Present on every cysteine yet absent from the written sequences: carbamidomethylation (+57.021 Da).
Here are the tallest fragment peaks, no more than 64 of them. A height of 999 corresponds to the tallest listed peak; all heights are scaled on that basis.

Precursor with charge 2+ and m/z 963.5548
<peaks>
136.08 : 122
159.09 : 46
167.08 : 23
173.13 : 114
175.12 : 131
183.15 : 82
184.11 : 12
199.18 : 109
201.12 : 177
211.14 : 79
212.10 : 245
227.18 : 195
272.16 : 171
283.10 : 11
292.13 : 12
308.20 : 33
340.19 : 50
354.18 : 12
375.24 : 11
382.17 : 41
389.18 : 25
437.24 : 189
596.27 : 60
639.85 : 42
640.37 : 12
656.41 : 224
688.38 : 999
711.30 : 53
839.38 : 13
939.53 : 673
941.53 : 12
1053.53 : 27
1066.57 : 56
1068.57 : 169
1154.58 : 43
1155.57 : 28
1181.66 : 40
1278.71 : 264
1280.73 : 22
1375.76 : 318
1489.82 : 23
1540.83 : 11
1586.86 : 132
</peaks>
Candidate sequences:
1) ILLPNPPIEPGEPAISIR 0.99
Modified residues: none | Elemental formula: C89H148N22O25 | Precursor mass error: -1.8 ppm | Measured neutral mass: 1925.095 Da | Stretches of unproven order: P10-E12, P13-I15, S16-I17
Peak annotations: 175.12 [y1] | 375.24 [y3] | 656.41 [y6] | 939.53 [y9] | 1068.57 [y10] | 1181.66 [y11] | 1278.71 [y12] | 639.85 [y12++] | 1375.76 [y13] | 688.38 [y13++] | 1489.82 [y14] | 1586.86 [y15] | 227.18 [b2] | 199.18 [a2] | 173.13 [internal IS-CO] | 183.15 [internal LP-CO] | 184.11 [internal PN-CO] | 201.12 [internal IS] | 211.14 [internal LP] | 212.10 [internal PN] | 272.16 [internal AIS] | 308.20 [internal PPI] | 340.19 [internal PIE] | 437.24 [internal PPIE]

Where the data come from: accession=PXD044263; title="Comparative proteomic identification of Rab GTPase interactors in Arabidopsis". Organism of origin: Arabidopsis thaliana. Conditions of this sample: strain: Col-0; material: roots; treatment: naphthyl acetic acid; dose: 5 µM; time: 3 days after treatment (17 days growth); medium: 0.3x Murashige and Skoog, 1% sucrose, liquid; extract: anti-GFP co-immunoprecipitation of crosslinked microsomes. The proteins were cleaved with trypsin. Measurements were performed with Q Exactive as the instrument.